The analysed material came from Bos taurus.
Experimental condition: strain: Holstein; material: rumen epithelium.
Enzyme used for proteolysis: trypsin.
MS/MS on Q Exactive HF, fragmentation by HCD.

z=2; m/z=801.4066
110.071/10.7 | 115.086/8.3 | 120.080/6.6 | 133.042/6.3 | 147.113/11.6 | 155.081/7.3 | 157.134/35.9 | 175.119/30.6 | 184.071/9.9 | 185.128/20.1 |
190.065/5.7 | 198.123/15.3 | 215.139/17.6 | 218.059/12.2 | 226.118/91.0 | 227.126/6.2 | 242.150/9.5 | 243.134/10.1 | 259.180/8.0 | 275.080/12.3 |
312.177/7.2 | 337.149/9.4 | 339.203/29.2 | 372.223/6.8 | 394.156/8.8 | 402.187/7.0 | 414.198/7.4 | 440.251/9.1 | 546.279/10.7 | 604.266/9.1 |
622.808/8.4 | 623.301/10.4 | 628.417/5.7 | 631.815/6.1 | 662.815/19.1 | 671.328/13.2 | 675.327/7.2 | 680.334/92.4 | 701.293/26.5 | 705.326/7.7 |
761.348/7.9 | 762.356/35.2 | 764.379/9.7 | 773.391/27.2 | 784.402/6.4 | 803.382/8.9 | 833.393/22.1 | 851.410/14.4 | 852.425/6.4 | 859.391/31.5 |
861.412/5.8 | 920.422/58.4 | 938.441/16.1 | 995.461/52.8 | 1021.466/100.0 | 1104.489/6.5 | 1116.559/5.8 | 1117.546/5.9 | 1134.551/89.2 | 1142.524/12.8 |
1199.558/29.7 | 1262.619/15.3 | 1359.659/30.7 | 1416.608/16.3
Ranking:
  LEPQLTSASEYAHR, good
Mods: none | Molecular formula: C69H108N20O24 | From protein: Perilipin (PLIN3, Q3SX32)
Ions assigned: y1 at 175.119, y2 at 312.177, y4 at 546.279, y5 at 675.327, y6 at 762.356, y7 at 833.393, y8 at 920.422, y9 at 1021.466, y10 at 1134.551, y11 at 1262.619, y11 2+ at 631.815, y12 at 1359.659, y12 2+ at 680.334, b2 at 243.134, y10-H2O at 1116.559, y10-NH3 at 1117.546, y11-H2O 2+ at 622.808, y11-NH3 2+ at 623.301, y12-H2O 2+ at 671.328, b13-H2O 2+ at 705.326, a2 at 215.139, int PQ-CO at 198.123, int PQ at 226.118, int QL at 242.150, int PQL at 339.203, int PQLT at 440.251, immonium H at 110.071